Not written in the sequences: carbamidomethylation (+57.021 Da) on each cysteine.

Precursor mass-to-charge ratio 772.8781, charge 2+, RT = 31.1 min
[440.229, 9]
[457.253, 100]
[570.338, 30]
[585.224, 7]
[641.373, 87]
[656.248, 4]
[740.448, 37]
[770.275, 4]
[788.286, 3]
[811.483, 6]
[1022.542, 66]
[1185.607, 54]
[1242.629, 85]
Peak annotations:
y5: 457.253
y6 +L: 570.338
y7 +A: 641.373
y8 +V: 740.448
y9 +A: 811.483
y11 +D(-18.01)N: 1022.542
y12 +Y: 1185.607
y13 +G: 1242.629
y5-NH3: 440.229
b9-NH3: 788.286
Proposed sequence: GGSTGYD(-18.01)NAVALPAGGR
ID confidence: 0.90
Modified residues: dehydration on D7
Formula: C65H101N21O23
Calculated monoisotopic mass: 1543.7379 Da
Backbone bonds with an ion: 8 of 16
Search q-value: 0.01
Measured neutral mass: 1543.742 Da
Order taken from the database: G1-T4, D7-N8, P13-R17

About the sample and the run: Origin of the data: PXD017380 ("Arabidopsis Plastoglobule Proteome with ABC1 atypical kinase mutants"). The sample originates from Arabidopsis thaliana. Sample conditions: strain: Col-0; time: 2.5 weeks growth; medium: soil, 16 hour photoperiod. Digested with trypsin. The instrument in this experiment was Q Exactive.